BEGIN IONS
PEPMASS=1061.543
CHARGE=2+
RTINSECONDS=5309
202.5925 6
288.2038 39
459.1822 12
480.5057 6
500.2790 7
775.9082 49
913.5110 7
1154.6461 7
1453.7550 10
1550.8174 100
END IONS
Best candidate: TNNELPPSDQIITAQPDIR
Probability correct: 90%
Modifications: none | Bond coverage: 7 of 18 | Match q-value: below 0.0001 | Protein: protein-serine/threonine phosphatase (CHLRE_09g410600v5, A8J4N7) | Protein's organism: Chlamydomonas reinhardtii | Measured neutral mass: 2121.071 Da | Order taken from the database: T1-E4, P7-D9, Q10-I11, I12-Q15, P16-D17, I18-R19
Peak identities: 288.2038: y2; 500.2790: y4; 913.5110: y8; 1154.6461: y10; 1453.7550: y13; 1550.8174: y14; 775.9082: y14(2+); 459.1822: b4

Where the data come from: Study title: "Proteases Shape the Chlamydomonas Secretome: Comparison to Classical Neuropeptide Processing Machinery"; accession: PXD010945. organism=Chlamydomonas reinhardtii. The digest was prepared with trypsin. Spectra from Orbitrap Fusion.